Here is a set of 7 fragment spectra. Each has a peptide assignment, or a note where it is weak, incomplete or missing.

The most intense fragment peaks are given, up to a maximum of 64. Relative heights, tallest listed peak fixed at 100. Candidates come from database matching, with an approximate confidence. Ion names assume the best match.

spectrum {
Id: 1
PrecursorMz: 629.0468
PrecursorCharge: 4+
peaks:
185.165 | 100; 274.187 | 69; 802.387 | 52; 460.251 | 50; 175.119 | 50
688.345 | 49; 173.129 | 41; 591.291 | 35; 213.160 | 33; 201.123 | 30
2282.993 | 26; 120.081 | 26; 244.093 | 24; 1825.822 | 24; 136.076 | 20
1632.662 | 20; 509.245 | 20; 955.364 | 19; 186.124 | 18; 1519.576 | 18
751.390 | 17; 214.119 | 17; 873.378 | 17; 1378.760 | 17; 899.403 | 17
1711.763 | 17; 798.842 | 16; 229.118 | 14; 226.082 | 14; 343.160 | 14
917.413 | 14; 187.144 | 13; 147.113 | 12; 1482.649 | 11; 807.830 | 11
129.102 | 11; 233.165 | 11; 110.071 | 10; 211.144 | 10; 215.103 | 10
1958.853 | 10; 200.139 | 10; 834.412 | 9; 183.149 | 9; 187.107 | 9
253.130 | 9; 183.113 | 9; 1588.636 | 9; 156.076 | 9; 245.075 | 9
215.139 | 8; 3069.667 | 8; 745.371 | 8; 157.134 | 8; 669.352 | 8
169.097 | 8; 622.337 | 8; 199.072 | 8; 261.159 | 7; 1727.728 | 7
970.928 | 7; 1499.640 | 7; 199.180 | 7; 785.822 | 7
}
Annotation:
- 175.119: y1
- 274.187: y2
- 460.251: y4
- 591.291: y5
- 688.345: y6
- 745.371: y7
- 802.387: y8
- 955.364: y9
- 1519.576: y14
- 1632.662: y15
- 873.378: y16^2
- 1958.853: y18
- 213.160: b2
- 669.352: b6
- 1825.822: b17
- 807.830: y15-18^2
- 1727.728: y16-18
- 970.928: y18-18^2
- 2282.993: y21-18
- 185.165: a2
- 186.124: NV-28 internal
- 201.123: VE-28 internal
- 214.119: NV internal
- 226.082: EN-18 internal
- 229.118: VE internal
- 244.093: EN internal
- 343.160: VEN internal
- 136.076: imm. Y
Best hit: IVENVNVIIATYNDDGGPMGEVR with a calcium ion in place of two protons (+37.947 Da); the site is not settled (prob. 0.90)

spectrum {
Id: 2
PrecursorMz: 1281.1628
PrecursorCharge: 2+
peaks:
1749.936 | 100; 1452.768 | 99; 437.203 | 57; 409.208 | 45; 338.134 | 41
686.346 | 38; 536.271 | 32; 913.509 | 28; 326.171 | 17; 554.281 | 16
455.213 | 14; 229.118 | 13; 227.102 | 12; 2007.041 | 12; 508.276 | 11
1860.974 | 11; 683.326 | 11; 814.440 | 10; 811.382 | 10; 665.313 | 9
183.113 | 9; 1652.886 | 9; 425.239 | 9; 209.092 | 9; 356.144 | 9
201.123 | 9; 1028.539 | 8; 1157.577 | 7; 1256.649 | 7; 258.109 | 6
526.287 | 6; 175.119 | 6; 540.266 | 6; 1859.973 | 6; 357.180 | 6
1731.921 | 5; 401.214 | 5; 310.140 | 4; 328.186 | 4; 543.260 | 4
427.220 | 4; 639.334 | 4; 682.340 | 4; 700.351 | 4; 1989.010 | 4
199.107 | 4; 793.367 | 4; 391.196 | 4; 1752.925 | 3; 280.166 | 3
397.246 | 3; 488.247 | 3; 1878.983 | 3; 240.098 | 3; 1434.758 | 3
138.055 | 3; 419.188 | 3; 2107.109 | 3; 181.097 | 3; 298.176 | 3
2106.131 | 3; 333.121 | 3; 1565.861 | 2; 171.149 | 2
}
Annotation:
- 175.119: y1
- 401.214: y3
- 488.247: y4
- 686.346: y6
- 814.440: y7
- 913.509: y8
- 1028.539: y9
- 1157.577: y10
- 1256.649: y11
- 1452.768: y13
- 1565.861: y14
- 1652.886: y15
- 1749.936: y16
- 2007.041: y18
- 227.102: b2
- 356.144: b3
- 455.213: b4
- 554.281: b5
- 683.326: b6
- 811.382: b7
- 1434.758: y13-18
- 1731.921: y16-18
- 1859.973: y17-18
- 1860.974: y17-17
- 1989.010: y18-18
- 209.092: b2-18
- 338.134: b3-18
- 437.203: b4-18
- 536.271: b5-18
- 665.313: b6-18
- 793.367: b7-18
- 199.107: a2
- 427.220: a4
- 526.287: a5
- 183.113: SI-18 internal
- 201.123: SI internal
- 229.118: EV internal
- 240.098: EQ-18 internal
- 258.109: EQ internal
- 280.166: PSI-18 internal
- 298.176: PSI internal
- 326.171: PEV internal
- 328.186: EVV internal
- 397.246: SIPV internal
- 425.239: PEVV internal
- 540.266: PVVED internal
- 639.334: PVVEDV internal
- 682.340: PEVVEQ internal
Best hit: EPEVVEQPSIPVVEDVKPTSPER isolated at M+1 (prob. 0.99)
PTMs: none; Elemental formula: C112H182N28O40

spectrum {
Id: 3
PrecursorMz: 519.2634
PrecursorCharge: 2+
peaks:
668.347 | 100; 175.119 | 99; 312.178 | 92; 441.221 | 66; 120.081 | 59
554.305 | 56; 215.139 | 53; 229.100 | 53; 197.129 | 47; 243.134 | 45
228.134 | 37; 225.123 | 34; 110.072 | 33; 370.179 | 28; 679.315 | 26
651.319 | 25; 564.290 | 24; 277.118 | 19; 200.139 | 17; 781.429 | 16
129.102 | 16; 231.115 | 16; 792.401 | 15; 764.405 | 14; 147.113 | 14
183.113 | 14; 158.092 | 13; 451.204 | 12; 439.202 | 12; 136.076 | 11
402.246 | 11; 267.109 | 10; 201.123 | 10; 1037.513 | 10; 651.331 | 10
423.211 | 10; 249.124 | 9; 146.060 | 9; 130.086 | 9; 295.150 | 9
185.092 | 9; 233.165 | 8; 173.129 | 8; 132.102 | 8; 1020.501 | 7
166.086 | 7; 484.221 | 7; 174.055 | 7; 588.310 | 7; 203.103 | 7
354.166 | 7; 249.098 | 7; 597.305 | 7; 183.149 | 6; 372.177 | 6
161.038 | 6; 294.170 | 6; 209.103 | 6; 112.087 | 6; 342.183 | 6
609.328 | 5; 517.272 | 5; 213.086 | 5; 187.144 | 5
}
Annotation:
- 175.119: y1
- 312.178: y2
- 441.221: y3
- 554.305: y4
- 668.347: y5
- 781.429: y6
- 370.179: b3
- 484.221: b4
- 597.305: b5
- 158.092: y1-17
- 295.150: y2-17
- 423.211: y3-18
- 651.319: y5-17
- 764.405: y6-17
- 229.100: a2
- 342.183: a3
- 1037.513: parent
- 200.139: LN-28 internal
- 215.139: IE-28 internal
- 225.123: IE-18 internal
- 228.134: LN internal
- 243.134: IE internal
- 249.098: EH-18 internal
- 267.109: EH internal
- 110.072: imm. H
- 112.087: imm. R-17
Best hit: C(+39.99)LLNIEHR (prob. 0.75)

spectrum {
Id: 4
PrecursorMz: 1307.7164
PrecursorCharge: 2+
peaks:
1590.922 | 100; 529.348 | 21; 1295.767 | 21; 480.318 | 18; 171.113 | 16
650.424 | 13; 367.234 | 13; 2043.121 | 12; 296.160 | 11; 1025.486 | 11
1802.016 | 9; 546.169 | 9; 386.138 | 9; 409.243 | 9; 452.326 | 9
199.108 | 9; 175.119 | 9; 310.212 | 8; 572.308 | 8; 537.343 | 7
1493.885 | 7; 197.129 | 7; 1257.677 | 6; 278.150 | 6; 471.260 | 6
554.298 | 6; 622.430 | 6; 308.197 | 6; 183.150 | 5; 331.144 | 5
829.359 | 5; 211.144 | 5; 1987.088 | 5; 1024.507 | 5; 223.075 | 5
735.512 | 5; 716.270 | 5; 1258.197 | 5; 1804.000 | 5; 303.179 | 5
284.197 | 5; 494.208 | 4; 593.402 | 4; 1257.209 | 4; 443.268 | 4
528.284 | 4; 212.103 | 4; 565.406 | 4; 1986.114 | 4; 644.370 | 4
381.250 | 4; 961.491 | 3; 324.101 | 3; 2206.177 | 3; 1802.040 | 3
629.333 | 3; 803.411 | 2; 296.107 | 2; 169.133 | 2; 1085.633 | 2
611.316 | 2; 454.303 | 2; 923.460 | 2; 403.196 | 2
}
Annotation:
- 175.119: y1
- 303.179: y2
- 529.348: y4
- 644.370: y5
- 1085.633: y10
- 1295.767: y12
- 1493.885: y14
- 1590.922: y15
- 1802.016: y17
- 1986.114: y19
- 2043.121: y20
- 2206.177: y21
- 1257.209: y24^2
- 199.108: b2
- 296.160: b3
- 409.243: b4
- 572.308: b5
- 629.333: b6
- 1024.507: b10
- 278.150: b3-18
- 554.298: b5-18
- 611.316: b6-18
- 171.113: a2
- 381.250: a4
- 183.150: PL-28 internal
- 211.144: PL internal
- 212.103: PN internal
- 308.197: PPL internal
- 471.260: PPLY internal
- 528.284: PPLYG internal
Best hit: TPPLYGPSPNPPTPLSGALLDLIQR (prob. 0.99)
PTMs: none; Elemental formula: C120H192N30O35

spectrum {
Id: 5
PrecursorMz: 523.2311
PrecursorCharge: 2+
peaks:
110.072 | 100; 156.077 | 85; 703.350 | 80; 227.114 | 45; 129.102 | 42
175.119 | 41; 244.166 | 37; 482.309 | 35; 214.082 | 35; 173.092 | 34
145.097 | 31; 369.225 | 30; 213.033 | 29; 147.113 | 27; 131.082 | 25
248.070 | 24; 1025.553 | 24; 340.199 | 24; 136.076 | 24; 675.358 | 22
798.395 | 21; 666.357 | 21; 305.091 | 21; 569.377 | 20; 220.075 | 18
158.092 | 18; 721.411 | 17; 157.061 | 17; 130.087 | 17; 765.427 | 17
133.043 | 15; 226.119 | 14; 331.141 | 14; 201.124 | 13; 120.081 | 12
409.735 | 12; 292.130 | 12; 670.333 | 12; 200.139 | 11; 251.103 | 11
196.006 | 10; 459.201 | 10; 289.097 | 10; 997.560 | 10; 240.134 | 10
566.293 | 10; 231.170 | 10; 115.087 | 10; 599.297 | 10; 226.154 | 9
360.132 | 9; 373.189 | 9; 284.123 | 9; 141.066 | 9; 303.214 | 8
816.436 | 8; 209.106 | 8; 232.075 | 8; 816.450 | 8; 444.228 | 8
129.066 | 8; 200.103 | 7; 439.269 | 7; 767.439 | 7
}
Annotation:
- 156.077: y1
- 227.114: y2
- 340.199: y3
- 439.269: y4
- 599.297: y5
- 670.333: y6
- 798.395: y8
- 248.070: b2
- 305.091: b3
- 220.075: a2
- 200.103: GAA internal
- 289.097: C(+57.02)GA internal
- 331.141: AC(+57.02)V internal
- 360.132: C(+57.02)GAA internal
- 373.189: C(+57.02)VL internal
- 444.228: AC(+57.02)VL internal
- 110.072: imm. H
- 133.043: imm. C(cam)
Best hit: SC(+57.02)GAAC(+57.02)VLAH (prob. 0.99)
PTMs: carbamidomethylation on C2 and carbamidomethylation on C6; Elemental formula: C41H68N14O14S2

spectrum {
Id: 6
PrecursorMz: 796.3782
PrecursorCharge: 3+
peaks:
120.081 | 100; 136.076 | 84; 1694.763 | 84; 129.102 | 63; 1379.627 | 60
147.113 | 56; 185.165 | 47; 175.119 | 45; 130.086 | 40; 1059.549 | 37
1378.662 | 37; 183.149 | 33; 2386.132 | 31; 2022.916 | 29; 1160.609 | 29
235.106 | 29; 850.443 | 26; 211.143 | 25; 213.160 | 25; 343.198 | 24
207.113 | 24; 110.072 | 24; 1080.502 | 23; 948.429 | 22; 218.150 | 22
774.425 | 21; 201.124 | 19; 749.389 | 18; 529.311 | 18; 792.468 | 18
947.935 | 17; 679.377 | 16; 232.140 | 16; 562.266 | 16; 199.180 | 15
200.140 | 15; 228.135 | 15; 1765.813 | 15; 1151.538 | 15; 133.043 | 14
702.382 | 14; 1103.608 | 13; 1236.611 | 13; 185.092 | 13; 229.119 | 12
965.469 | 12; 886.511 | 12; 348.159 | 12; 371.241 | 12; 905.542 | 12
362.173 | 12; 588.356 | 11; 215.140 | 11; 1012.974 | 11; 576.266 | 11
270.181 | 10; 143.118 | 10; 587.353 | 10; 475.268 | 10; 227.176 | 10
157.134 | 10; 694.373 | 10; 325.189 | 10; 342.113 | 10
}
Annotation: no ion series assigned
Best hit: none found

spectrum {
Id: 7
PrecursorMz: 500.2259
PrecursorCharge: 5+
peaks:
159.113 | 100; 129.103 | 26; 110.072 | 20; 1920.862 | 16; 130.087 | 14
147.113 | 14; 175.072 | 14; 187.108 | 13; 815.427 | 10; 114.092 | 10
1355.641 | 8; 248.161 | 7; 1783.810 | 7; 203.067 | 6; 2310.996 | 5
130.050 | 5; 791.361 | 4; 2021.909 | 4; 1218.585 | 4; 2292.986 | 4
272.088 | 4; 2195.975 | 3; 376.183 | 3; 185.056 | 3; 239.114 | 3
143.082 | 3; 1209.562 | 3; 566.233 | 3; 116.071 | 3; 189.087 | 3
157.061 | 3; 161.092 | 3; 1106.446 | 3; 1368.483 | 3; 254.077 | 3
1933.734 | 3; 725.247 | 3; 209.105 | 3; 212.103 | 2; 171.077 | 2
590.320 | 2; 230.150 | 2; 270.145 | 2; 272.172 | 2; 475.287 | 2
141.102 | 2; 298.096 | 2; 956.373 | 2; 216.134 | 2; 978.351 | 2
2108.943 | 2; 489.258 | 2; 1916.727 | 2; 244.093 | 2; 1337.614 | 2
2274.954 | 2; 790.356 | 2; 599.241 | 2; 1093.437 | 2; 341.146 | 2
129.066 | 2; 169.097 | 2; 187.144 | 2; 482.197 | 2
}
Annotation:
- 147.113: y1
- 248.161: y2
- 475.287: y4
- 815.427: y7
- 1218.585: y10
- 1355.641: y11
- 1783.810: y15
- 1920.862: y16
- 2021.909: y17
- 2108.943: y18
- 2195.975: y19
- 2310.996: y20
- 187.108: b2
- 129.103: y1-18
- 130.087: y1-17
- 230.150: y2-18
- 116.071: y2-17^2
- 2292.986: y20-18
- 169.097: b2-18
- 159.113: a2
- 157.061: SS-18 internal
- 161.092: ST-28 internal
- 171.077: ST-18 internal
- 175.072: SS internal
- 185.056: DS-18 internal
- 189.087: ST internal
- 203.067: DS internal
- 209.105: HA internal
- 212.103: PN internal
- 239.114: TH internal
- 244.093: QD internal
- 298.096: HC(+57.02) internal
- 341.146: PNE internal
- 110.072: imm. H
Best hit: SVDSSTHANQDHC(+57.02)DKPNENLTK (prob. 0.99)
PTMs: carbamidomethylation on C13; Elemental formula: C99H157N33O41S

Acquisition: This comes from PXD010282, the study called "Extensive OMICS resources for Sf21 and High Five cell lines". Species in the dataset: Spodoptera frugiperda and Trichoplusia ni. Proteins were proteolysed with trypsin. Fragments with a clear isotope pattern were recalculated as singly charged ions.